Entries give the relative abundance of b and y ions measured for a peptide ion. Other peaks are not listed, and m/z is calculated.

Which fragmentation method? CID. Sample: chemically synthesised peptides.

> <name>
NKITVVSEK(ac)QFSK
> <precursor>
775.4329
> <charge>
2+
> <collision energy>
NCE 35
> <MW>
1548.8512
"mz","Relative intensity %","assignment"
"1194.636","100","y10"
"994.520","78","y8"
"895.452","63","y7"
"1307.721","46","y11"
"1093.589","29","y9"
"655.414","28","b6"
"556.345","25","b5"
"356.229","21","b3"
"679.377","14","y5"
"808.420","14","y6"
"742.446","13","b7"
"1169.652","9","b10"
"871.488","8","b8"
"1041.594","8","b9"
"243.145","7","b2"
"457.277","7","b4"
"718.411","7","y12++"
"509.272","6","y4"
"1316.721","6","b11"
"381.213","5","y3"
"1403.753","4","b12"
"521.301","2","b9++"
"702.380","2","b12++"
"234.145","1","y2"
"654.364","1","y11++"
"658.864","1","b11++"

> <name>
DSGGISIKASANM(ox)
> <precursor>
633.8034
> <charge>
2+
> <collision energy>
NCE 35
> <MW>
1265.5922
"mz","Relative intensity %","assignment"
"837.413","100","y8"
"576.290","69","y12++"
"430.193","27","b5"
"750.381","27","y7"
"829.441","22","b9"
"551.280","20","b12++"
"987.511","19","b11"
"509.202","16","y5"
"916.473","16","b10"
"1101.553","16","b12"
"317.109","14","b4"
"504.263","14","y10++"
"280.096","12","y2"
"517.225","12","b6"
"532.774","11","y11++"
"351.133","10","y3"
"758.404","9","b8"
"950.498","9","y9"
"438.165","8","y4"
"494.259","6","b11++"
"419.210","3","y8++"
"475.752","3","y9++"
"637.297","3","y6"
"1007.519","3","y10"
"260.088","2","b3"
"415.224","2","b9++"
"1064.541","2","y11"
"203.066","1","b2"

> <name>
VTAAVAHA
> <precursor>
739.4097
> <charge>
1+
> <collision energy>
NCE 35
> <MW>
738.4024
"mz","Relative intensity %","assignment"
"650.362","100","b7"
"298.151","23","y3"
"227.114","19","y2"
"513.303","18","b6"
"397.219","16","y4"
"468.257","12","y5"
"539.294","12","y6"
"343.198","7","b4"
"442.266","6","b5"
"640.341","5","y7"
"272.160","1","b3"